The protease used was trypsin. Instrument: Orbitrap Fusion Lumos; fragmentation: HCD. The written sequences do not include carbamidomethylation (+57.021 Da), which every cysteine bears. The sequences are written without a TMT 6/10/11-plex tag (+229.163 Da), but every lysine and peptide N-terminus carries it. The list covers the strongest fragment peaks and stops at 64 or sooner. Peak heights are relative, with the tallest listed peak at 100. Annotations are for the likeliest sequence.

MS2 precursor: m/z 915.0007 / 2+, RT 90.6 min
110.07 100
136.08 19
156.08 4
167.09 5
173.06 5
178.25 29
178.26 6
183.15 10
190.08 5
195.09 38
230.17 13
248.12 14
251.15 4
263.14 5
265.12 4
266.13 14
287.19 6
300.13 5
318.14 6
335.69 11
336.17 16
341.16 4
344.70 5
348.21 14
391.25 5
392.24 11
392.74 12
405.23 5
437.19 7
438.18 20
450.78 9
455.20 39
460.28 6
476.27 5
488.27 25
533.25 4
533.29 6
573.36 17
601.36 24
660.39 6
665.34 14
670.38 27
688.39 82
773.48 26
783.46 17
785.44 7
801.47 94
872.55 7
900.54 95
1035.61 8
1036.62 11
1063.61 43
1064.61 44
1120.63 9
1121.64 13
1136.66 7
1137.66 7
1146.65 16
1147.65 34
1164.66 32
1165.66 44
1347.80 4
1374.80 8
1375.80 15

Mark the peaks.
ion	m/z
y2	190.08
y4	318.14
y5	455.20
y7	665.34
b1	287.19
b3	488.27
b4	601.36
b5	688.39
b6	801.47
b7	900.54
b8	1063.61
b9	1164.66
b11	1374.80
y2-NH3	173.06
y4-H2O	300.13
y5-NH3	438.18
b5-H2O	670.38
b6-H2O	783.46
b9-H2O	1146.65
a3	460.28
a4	573.36
a5	660.39
a6	773.48
a7	872.55
a8	1035.61
a9	1136.66
int(HG-CO)	167.09
int(HG)	195.09
int(LH)	251.15
int(VY)	263.14
int(YT)	265.12
int(HGA)	266.13
int(PLH)	348.21
int(PLHG)	405.23
int(PLHGA)	476.27
int(PLHGAG)	533.29
H immonium	110.07
Y immonium	136.08
tag ion	230.17
b8 isotope	1064.61
a9 isotope	1137.66
b9 isotope	1165.66

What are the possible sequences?
GSNLSIVYTPLHGAGN (99%)

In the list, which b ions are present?
b1, b3, b4, b5, b6, b7, b8, b9 and b11.

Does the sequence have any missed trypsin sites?
No, none.